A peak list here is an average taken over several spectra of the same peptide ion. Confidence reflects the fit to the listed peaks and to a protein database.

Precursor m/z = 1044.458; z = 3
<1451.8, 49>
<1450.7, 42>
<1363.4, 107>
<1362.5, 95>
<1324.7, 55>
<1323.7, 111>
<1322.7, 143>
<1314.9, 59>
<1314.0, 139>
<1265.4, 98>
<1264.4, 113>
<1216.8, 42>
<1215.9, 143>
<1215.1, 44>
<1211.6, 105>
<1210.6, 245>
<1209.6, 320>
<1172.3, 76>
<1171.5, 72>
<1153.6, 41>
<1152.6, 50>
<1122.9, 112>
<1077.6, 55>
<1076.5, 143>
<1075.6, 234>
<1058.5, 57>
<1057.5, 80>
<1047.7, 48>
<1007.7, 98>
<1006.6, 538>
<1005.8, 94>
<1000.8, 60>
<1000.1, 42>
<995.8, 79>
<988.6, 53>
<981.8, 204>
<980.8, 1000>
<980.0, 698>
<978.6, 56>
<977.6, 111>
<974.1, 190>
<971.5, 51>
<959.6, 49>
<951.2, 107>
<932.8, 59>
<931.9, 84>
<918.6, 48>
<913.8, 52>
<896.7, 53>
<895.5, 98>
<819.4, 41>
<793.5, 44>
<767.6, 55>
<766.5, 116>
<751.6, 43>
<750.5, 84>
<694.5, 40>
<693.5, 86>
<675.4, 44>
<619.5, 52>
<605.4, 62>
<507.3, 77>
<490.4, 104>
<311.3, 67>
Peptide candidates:
* S[Phospho]PGSPVGEGTGS[Phospho]PPKWQIGEQEFEALMR	tentative, 40%
* SPGS[Phospho]PVGEGTGS[Phospho]PPKWQIGEQEFEALMR	speculative, 25%
* S[Phospho]PGSPVGEGT[Phospho]GSPPKWQIGEQEFEALMR	speculative, 20%
* SPGS[Phospho]PVGEGT[Phospho]GSPPKWQIGEQEFEALMR	speculative, 10%
Same sequence; the site is what is uncertain.
Interpreted peaks under the best match:
490.4: y4
619.5: y5
766.5: y6
895.5: y7
1152.6: y9
1209.6: y10
1322.7: y11
1450.7: y12
980.0: y16(2+)
1264.4: y22(2+)
1314.0: y23(2+)
1362.5: y24(2+)
311.3: b4-98
507.3: b6-98
693.5: b8-98
750.5: b9-98
1075.6: b12-98
675.4: b14-18(2+)
694.5: b8-98 M+1
751.6: b9-98 M+1
767.6: y6 M+1
896.7: y7 M+1
1076.5: b12-98 M+1
1153.6: y9 M+1
1210.6: y10 M+1
1323.7: y11 M+1

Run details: This sample is of Plasmodium falciparum origin. Acquired with CID fragmentation. Low-resolution MS/MS; allow 0.5 m/z on fragment masses.